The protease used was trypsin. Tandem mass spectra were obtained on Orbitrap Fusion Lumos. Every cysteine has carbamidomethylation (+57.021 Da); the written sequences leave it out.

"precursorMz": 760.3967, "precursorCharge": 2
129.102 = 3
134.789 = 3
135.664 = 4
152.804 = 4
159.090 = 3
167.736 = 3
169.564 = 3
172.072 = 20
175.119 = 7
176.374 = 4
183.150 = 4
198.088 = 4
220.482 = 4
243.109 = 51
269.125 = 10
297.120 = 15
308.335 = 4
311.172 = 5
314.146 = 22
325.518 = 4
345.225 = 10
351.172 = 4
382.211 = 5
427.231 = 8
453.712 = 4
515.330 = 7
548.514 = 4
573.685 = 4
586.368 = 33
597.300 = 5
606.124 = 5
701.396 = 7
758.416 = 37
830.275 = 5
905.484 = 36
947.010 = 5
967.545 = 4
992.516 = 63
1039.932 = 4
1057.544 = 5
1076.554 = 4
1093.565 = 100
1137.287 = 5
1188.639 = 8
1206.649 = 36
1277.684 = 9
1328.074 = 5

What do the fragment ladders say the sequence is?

Neutral mass 1518.779 Da (precursor m/z 760.3967, 2+).

y ladder, starting at 19.018 for water plus a proton, read from the C-terminus:
y1 175.119: +156.101 = R
y3 345.225: +170.106 = a gap that could be A + V, or G + L/I
y5 515.330: +170.105 = a gap that could be A + V, or G + L/I
y6 586.368: +71.038 = A
y7 701.396: +115.028 = D
y8 758.416: +57.020 = G
y9 905.484: +147.068 = F
y10 992.516: +87.032 = S
y11 1093.565: +101.049 = T
y12 1206.649: +113.084 = L/I
y13 1277.684: +71.035 = A
Subtracting the last y ion from MH+: 242.10 = a gap that could be N + Q

b series (read from the N-terminus; start 1.007, a proton):
b2 172.072: +171.065 = a gap that could be G + N
b3 243.109: +71.037 = A
b4 314.146: +71.037 = A
b5 427.231: +113.085 = L/I

Combined: <171.065>AALTSFGDA<170.105><170.106>R. These steps give only the mass of each gap. Each L may be isoleucine.

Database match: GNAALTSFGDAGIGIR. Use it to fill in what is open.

GN weighs 171.064, for the gap of 171.065.
GI weighs 170.106, for the gap of 170.105.
GI weighs 170.106, for the gap of 170.106.
Whole peptide: calculated 1518.779 Da, measured 1518.779.

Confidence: very high
Ion assignments:
ion	m/z
b2	172.07
y1	175.12
b3	243.11
b4-NH3	297.12
b4	314.15
y3	345.23
b5	427.23
y5	515.33
y6	586.37
b7-H2O	597.30
y7	701.40
y8	758.42
y9	905.48
y10	992.52
y11	1093.57
y12-H2O	1188.64
y12	1206.65
y13	1277.68